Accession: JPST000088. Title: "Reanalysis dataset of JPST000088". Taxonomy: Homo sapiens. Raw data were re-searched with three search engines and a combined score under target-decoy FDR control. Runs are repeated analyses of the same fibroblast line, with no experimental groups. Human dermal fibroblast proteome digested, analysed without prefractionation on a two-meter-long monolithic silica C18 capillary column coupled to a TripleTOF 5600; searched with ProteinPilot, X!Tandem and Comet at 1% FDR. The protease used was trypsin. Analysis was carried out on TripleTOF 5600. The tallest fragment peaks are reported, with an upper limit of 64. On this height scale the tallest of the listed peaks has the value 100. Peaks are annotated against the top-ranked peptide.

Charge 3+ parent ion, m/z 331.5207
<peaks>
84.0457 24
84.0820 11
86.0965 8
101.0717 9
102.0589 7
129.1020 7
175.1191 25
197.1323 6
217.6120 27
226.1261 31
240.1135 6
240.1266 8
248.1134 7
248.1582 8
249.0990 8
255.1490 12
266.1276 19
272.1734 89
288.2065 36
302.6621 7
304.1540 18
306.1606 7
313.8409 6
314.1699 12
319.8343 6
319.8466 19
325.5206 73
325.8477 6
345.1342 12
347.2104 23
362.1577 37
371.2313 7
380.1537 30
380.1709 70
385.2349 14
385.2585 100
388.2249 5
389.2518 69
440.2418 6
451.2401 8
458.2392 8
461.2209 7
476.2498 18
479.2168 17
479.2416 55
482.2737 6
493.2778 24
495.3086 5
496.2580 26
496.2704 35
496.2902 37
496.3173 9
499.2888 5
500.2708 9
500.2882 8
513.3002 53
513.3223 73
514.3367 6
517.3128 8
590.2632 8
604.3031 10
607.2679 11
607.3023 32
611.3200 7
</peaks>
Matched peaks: {"y1+ +R": 175.1191, "y2+ +P": 272.1734, "y3+ +L": 385.2585, "y4+ +Q": 513.3223, "b2+ +HQ": 266.1276, "b3+ +N": 380.1709, "b4+ +V": 479.2416, "b4++": 240.1266, "b5+ +Q": 607.3023, "b5++": 304.1540, "y2-NH3+": 255.1490, "y4-H2O+": 495.3086, "y4-NH3+": 496.2902, "b2-H2O+": 248.1134, "b2-NH3+": 249.0990, "b3-H2O+": 362.1577, "b5-NH3+": 590.2632, "imm(Q-NH3)": 84.0457, "imm(L/I)": 86.0965, "imm(Q)": 101.0717}
Best candidate: HQNVQLPR as its M+1 isotope (prob. 0.90) / KFAEQTLR (prob. 0.05)
Modified residues: none
Elemental formula: C42H70N16O12
Theoretical neutral mass: 990.5359 Da
Matched intensity: 47%
Stretches of unproven order: H1-Q2